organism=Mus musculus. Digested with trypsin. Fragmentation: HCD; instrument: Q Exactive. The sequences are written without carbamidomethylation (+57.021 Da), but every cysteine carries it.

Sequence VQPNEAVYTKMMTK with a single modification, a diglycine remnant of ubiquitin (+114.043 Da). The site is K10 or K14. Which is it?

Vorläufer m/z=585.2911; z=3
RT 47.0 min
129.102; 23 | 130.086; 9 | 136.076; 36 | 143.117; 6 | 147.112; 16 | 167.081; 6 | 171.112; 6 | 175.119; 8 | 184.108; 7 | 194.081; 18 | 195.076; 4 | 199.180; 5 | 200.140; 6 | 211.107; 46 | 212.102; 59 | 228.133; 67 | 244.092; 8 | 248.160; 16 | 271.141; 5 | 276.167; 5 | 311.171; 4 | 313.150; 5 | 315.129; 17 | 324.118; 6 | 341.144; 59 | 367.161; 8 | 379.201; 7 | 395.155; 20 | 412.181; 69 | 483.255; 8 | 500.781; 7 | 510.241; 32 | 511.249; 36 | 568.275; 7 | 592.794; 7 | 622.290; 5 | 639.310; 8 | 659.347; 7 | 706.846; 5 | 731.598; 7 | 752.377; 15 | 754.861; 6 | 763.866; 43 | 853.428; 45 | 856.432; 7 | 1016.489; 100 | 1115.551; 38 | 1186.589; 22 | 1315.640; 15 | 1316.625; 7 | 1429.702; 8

On the basis of y1 at 147.112, y2 at 248.160 and y4 at 510.241, the site that fits is K10, not K14. The site turns out to be K10: VQPNEAVYTK[+114.0429]MMTK.

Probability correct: 99%
Fragment ions: 129.10 y1-H2O; 130.09 y1-NH3; 136.08 immonium Y; 143.12 internal AV-CO; 147.11 y1; 171.11 internal AV; 184.11 internal PN-CO; 200.14 a2; 211.11 b2-NH3; 212.10 internal PN; 228.13 b2; 244.09 internal NE; 248.16 y2; 315.13 internal NEA; 341.14 internal PNE; 379.20 y3; 412.18 internal PNEA; 510.24 y4; 511.25 internal PNEAV; 568.28 b5; 622.29 b6-NH3; 639.31 b6; 752.38 y5; 754.86 y12-H2O 2+; 763.87 y12 2+; 853.43 y6; 1016.49 y7; 1115.55 y8; 1186.59 y9; 1315.64 y10